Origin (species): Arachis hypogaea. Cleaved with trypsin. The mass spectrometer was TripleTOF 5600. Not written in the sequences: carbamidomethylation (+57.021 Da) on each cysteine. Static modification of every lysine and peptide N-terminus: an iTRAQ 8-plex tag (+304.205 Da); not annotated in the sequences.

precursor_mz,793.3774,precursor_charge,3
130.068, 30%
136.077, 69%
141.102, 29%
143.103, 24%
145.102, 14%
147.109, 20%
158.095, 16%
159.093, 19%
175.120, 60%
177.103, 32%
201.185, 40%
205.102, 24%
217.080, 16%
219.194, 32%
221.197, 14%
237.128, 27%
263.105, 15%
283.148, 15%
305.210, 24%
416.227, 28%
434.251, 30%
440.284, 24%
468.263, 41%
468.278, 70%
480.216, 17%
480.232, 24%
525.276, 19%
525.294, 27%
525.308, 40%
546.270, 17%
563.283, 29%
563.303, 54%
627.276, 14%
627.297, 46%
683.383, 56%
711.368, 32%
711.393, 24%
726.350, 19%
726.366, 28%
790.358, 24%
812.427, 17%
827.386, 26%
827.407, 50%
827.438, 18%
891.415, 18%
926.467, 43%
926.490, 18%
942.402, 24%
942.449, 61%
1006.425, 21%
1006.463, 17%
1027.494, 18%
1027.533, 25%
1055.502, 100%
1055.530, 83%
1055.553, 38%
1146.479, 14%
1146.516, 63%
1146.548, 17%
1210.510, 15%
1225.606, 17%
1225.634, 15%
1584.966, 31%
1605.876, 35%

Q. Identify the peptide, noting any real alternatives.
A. YGWTGGEIGFDTYFSM(ox)AR [99%]

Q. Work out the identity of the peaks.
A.
immonium Y: 136.077
y(1)-NH3+: 158.095
immonium W: 159.093
y(1)+: 175.120
intact tag: 305.210
y(4)-CH4SO+: 416.227
a(1)+: 440.284
b(1)+: 468.278
y(4)+: 480.216
b(2)+: 525.294
y(5)+: 627.297
a(3)+: 683.383
b(3)+: 711.368
y(6)-CH4SO+: 726.350
y(6)+: 790.358
b(4)+: 812.427
y(7)-CH4SO+: 827.407
y(7)+: 891.415
b(6)+: 926.467
y(8)+: 1006.425
b(7)+: 1055.502
y(10)-CH4SO+: 1146.516
y(10)+: 1210.510
b(9)+: 1225.606

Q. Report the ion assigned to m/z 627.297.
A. That's y(5)+ at m/z 627.297, in other words the last 5 residues (FSMAR), charge 1+.

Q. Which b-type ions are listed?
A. b1, b2, b3, b4, b6, b7 and b9.